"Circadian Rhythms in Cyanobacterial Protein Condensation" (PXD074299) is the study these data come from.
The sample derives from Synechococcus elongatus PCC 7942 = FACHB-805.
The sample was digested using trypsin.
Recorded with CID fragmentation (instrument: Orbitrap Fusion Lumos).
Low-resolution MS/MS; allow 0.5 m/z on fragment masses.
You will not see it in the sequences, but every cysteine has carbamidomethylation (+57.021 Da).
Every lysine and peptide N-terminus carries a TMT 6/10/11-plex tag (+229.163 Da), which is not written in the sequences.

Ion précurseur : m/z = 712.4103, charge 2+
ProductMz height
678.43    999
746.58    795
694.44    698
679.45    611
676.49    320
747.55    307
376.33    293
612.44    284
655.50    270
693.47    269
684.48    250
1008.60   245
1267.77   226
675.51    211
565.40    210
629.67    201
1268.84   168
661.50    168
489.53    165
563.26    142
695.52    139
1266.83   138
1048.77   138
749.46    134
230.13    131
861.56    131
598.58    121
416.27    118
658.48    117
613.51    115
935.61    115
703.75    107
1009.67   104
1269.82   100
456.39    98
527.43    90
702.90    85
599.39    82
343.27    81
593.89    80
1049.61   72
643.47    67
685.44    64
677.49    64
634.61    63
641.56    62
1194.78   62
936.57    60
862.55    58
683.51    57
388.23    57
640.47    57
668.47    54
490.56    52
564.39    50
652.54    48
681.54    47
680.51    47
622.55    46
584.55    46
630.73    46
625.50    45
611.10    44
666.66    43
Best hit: WFDAWLK, 0.99
Molecular formula: C66[13C]8H104N12[15N]2O14
Theoretical neutral mass: 1422.8066 Da
Precursor error: -0.4 ppm
Explained intensity: 43%
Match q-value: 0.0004
Species: Synechococcus elongatus
Explained peaks:
  376.33 y1
  489.53 y2
  675.51 y3
  746.58 y4
  861.56 y5
  1008.60 y6
  416.27 b1
  563.26 b2
  678.43 b3
  749.46 b4
  935.61 b5
  1048.77 b6
  658.48 y3-NH3
  388.23 a1
  703.75 parent-H2O++
  490.56 y2 iso1
  564.39 b2 iso1
  747.55 y4 iso1
  862.55 y5 iso1
  936.57 b5 iso1
  1009.67 y6 iso1
  1049.61 b6 iso1